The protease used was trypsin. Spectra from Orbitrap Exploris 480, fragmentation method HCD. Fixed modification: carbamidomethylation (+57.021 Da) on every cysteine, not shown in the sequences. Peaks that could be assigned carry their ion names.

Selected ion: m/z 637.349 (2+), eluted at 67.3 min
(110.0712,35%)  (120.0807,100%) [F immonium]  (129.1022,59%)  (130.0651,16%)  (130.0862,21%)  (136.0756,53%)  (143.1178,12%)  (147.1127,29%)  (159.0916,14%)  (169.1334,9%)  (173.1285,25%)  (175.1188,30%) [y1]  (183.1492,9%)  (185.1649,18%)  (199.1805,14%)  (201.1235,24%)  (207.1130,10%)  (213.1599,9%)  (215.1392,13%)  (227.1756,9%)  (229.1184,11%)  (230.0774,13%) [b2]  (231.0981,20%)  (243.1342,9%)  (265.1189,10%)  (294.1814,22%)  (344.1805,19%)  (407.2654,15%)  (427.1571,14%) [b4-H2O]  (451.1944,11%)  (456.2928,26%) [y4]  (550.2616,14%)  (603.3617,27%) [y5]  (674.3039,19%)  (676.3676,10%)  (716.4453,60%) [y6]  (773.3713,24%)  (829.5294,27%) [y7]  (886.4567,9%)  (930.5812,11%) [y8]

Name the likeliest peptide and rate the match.
  DNNTILFPAIR (prob. 0.99)

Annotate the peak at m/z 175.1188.
m/z 175.1188: y1, the last residue (R), charge 1+.

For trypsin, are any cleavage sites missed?
None present.

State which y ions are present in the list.
y1, y4, y5, y6, y7 and y8.

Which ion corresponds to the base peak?
The ion observed at m/z 120.0807 is F immonium. It represents the immonium ion of phenylalanine.